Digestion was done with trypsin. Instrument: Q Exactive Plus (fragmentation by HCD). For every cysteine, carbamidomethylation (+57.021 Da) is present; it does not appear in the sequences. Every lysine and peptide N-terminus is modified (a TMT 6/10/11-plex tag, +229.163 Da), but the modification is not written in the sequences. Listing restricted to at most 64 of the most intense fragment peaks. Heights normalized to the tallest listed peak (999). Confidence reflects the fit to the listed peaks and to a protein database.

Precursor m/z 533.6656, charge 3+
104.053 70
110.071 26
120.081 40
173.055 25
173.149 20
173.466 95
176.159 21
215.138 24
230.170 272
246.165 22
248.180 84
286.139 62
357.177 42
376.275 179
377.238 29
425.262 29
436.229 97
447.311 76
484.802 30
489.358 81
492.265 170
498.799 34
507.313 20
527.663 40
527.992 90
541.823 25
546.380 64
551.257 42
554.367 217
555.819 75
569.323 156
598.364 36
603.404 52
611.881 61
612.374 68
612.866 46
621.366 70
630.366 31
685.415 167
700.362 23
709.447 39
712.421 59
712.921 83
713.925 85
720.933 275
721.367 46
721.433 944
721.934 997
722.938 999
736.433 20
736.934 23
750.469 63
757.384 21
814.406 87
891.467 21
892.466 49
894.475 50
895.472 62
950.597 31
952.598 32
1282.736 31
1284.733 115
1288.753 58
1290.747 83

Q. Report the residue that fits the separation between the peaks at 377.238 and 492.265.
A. Taking the difference yields 115.027, in agreement with aspartate (D), residue mass 115.027.

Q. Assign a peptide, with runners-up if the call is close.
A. FDKFNLK [99%]

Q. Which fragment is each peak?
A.
intact tag 230.17
y5++ 554.37
y1 376.28
b2 492.27
precursor-NH3+++ 527.99
y2 489.36
b5++ 555.82
y4 750.47
y6++ 611.88
y3 603.40
immonium F 120.08
precursor-H2O+++ 527.66
b4++ 498.80
b3++ 425.26
b1 377.24

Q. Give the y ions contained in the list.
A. y1, y2, y3, y4, y5 and y6.

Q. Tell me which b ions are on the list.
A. b1, b2, b3, b4 and b5.

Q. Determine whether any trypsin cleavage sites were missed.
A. After K3; 1 in total.